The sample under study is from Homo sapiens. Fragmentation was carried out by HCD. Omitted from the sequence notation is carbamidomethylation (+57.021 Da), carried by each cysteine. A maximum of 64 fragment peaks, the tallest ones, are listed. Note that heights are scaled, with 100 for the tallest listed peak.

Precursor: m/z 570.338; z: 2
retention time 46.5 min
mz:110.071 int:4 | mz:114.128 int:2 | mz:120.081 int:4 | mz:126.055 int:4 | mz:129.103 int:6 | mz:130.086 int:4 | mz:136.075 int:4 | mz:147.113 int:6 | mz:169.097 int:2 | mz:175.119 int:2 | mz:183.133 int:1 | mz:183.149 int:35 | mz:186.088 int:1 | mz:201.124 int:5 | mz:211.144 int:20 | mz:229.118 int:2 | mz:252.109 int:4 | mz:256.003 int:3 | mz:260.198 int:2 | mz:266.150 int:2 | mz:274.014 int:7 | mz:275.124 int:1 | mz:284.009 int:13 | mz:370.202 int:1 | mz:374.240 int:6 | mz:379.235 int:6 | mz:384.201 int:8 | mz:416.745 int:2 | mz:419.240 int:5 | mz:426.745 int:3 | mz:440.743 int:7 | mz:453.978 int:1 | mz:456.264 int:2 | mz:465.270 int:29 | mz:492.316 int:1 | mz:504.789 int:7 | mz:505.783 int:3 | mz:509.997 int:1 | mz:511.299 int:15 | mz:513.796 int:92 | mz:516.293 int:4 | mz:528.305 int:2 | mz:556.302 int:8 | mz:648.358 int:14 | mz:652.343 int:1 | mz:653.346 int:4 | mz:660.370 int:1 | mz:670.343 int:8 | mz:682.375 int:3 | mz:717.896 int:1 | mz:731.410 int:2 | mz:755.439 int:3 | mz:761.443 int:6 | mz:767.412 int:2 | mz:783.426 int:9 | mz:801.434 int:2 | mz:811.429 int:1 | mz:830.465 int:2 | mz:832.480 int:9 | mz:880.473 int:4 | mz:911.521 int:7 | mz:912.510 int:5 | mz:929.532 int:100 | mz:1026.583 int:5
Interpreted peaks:
147.113 → y1 +K
260.198 → y2 +L
374.240 → y3 +N
511.299 → y4 +H
648.358 → y5 +H
761.443 → y6 +L
832.480 → y7 +A
416.745 → y7++
929.532 → y8 +P
465.270 → y8++
1026.583 → y9 +P
513.796 → y9++
211.144 → b2 +LP
379.235 → b4 +PA
492.316 → b5 +L
880.473 → b8 +HHN
440.743 → b8++
129.103 → y1-H2O
130.086 → y1-NH3
912.510 → y8-NH3
183.149 → a2
169.097 → internal-PA
252.109 → internal-HN
266.150 → internal-PPA
275.124 → internal-HH
419.240 → internal-PALH
516.293 → internal-PPALH
556.302 → internal-PALHH
670.343 → internal-PALHHN
110.071 → imm H
Assignment: LPPALHHNLK
Confidence: high, 99%
Alternatives: none in contention
Formula: C53H86N16O12
Calculated mass: 1138.6611 Da
Intensity explained: 78%
Backbone bonds with an ion: 9 of 9
Source protein: Serine/threonine-protein kinase Nek10 (NEK10, Q6ZWH5)
Order not fixed by the main ion series: none